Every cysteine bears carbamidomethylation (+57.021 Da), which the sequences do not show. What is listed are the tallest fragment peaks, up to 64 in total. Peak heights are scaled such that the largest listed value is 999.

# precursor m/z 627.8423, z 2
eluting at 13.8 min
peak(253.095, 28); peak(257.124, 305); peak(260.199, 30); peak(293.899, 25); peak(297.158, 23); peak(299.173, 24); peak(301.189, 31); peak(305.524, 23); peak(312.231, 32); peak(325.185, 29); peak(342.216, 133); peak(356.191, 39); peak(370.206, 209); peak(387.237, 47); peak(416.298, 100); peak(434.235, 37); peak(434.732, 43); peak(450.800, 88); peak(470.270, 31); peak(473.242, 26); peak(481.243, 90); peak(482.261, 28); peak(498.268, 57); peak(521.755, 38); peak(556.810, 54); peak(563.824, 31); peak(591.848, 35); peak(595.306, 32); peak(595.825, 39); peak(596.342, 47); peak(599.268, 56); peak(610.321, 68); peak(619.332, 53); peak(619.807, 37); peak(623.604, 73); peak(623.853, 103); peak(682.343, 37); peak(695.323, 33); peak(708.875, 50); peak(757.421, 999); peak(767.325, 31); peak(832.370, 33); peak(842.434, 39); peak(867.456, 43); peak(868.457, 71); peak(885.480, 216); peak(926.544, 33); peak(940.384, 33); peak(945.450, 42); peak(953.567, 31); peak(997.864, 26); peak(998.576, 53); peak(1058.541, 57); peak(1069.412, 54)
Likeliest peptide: AANLQPEDLRK (secure, 99%)
Theoretical neutral mass: 1253.6728 Da | Mass error: -2.2 ppm | Matched intensity: 61% | Backbone bonds with an ion: 5 of 10 | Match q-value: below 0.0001 | Protein match: Aminotransferase, class II (MXAN_3748, Q1D5Z3) | Position in protein: 465-475 | Organism: Myxococcus xanthus
Annotated peaks:
257.124	b3
299.173	int. ANL
342.216	a4
356.191	int. NLQ
370.206	b4
416.298	y3
434.235	y7-H2O++
434.732	y7-NH3++
470.270	a5
481.243	b5-NH3
498.268	b5
556.810	y9++
619.332	prec-NH3++
757.421	y6
868.457	y7-NH3
885.480	y7

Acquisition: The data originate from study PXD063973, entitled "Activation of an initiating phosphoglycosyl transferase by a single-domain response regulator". Sample: Myxococcus xanthus DK 1622. Proteolysis was carried out with trypsin. Instrument and fragmentation method: Orbitrap Exploris 480, HCD.